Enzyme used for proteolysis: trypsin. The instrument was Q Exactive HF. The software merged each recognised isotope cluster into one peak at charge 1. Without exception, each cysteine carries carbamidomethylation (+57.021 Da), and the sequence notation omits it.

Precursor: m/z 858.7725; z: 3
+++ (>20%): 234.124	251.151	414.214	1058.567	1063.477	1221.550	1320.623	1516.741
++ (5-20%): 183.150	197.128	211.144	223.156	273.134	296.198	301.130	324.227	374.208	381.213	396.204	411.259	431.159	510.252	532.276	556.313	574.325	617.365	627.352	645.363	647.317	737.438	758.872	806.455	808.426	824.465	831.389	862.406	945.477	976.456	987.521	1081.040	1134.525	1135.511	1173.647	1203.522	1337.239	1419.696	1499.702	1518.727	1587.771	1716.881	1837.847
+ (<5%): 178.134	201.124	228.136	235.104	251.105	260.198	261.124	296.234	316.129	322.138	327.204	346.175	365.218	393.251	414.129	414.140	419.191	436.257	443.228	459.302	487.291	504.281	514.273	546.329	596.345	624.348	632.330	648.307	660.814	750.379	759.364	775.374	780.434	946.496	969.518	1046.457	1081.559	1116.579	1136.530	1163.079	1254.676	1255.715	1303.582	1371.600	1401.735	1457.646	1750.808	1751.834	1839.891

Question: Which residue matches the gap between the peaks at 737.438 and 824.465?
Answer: That is a gap of 87.027, so it matches serine (S) (residue mass 87.032).

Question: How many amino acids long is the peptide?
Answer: Residue count: 23.

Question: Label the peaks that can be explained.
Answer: y3 +SFK 381.213 | y4 +E 510.252 | y5 +H 647.317 | y6 +Q 775.374 | y7 +S 862.406 | y8 +N 976.456 | y9 +S 1063.477 | y10 +A 1134.525 | y11 +S 1221.550 | y12 +V 1320.623 | y12++ 660.814 | y13 +V 1419.696 | y14 +P 1516.741 | y14++ 758.872 | y15 +A 1587.771 | y16 +Y 1750.808 | y17 +S 1837.847 | y20++ +PLI 1081.040 | b2 +IH 251.151 | b3 +Y 414.214 | b5 +PL 624.348 | b6 +I 737.438 | b7 +S 824.465 | b8 +Y 987.521 | b9 +A 1058.567 | b11 +PV 1254.676 | y9-NH3 1046.457 | y11-H2O 1203.522 | y12-NH3 1303.582 | y14-NH3 1499.702 | b3-H2O 396.204 | b7-H2O 806.455 | b8-H2O 969.518 | a2 223.156 | internal-PL-CO 183.150 | internal-PV 197.128 | internal-IS 201.124 | internal-PL 211.144 | internal-SY 251.105 | internal-YP 261.124 | internal-HY-CO 273.134 | internal-PVV 296.198 | internal-HY 301.130 | internal-SYA 322.138 | internal-PLI 324.227 | internal-YPL 374.208 | internal-PLIS 411.259 | internal-SYAP 419.191 | internal-YPLI 487.291 | internal-PLISY 574.325 | internal-PLISYA 645.363

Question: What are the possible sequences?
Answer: IHYPLISYAPVVSASNSQHESFK (firm, 99%)